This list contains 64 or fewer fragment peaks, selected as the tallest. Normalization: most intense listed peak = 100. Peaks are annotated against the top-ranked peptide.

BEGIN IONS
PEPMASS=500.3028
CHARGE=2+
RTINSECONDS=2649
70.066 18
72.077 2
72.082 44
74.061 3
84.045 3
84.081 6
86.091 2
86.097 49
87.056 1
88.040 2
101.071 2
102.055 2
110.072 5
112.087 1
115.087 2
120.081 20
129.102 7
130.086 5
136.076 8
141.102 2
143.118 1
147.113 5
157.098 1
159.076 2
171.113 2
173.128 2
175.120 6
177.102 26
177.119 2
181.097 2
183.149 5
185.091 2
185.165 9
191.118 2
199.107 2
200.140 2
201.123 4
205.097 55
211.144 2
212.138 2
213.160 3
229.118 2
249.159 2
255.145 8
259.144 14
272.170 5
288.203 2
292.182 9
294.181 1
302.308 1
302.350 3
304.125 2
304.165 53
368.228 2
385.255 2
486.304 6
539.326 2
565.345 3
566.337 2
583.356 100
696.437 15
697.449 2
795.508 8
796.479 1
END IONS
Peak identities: 583.36 = y_5 | 205.10 = b_2 | 304.17 = b_3 | 86.10 = imm(L/I) | 72.08 = imm(V) | 177.10 = a_2 | 120.08 = imm(F) | 70.07 = imm(P) | 696.44 = y_6 | 292.18 = y_5^2+ | 185.17 = internal VI-CO | 255.15 = y_2-NH3 | 795.51 = y_7 | 175.12 = y_1 | 486.30 = y_4 | 272.17 = y_2 | 183.15 = internal IP-CO | 565.35 = y_5-H2O | 213.16 = internal VI | 74.06 = imm(T) | 211.14 = internal IP | 385.26 = y_3 | 181.10 = internal PT-H2O | 368.23 = y_3-NH3 | 171.11 = internal PT-CO | 199.11 = internal PT | 112.09 = imm(R-NH3)
Likeliest peptide: GFVIPTLPR
ID confidence: 0.99
Runners-up: none found
Modified residues: none; Chemical formula: C48H78N12O11; Calculated monoisotopic mass: 998.5913 Da; Intensity explained: 81%; Protein: CCT-theta (QR46_2878, A0A132NSP7); Location: 220-228; Taxon: Giardia duodenalis; Neutral mass: 998.591 Da

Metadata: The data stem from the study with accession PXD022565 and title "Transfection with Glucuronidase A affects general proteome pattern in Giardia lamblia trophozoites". The sample material stems from Giardia duodenalis assemblage B. Conditions of this sample: strain: WBC6; material: trophozoites; genotype: wild type (untransfected); medium: modified TYI-S-33. The peptides result from digestion with trypsin. Acquisition: HCD on Q Exactive HF.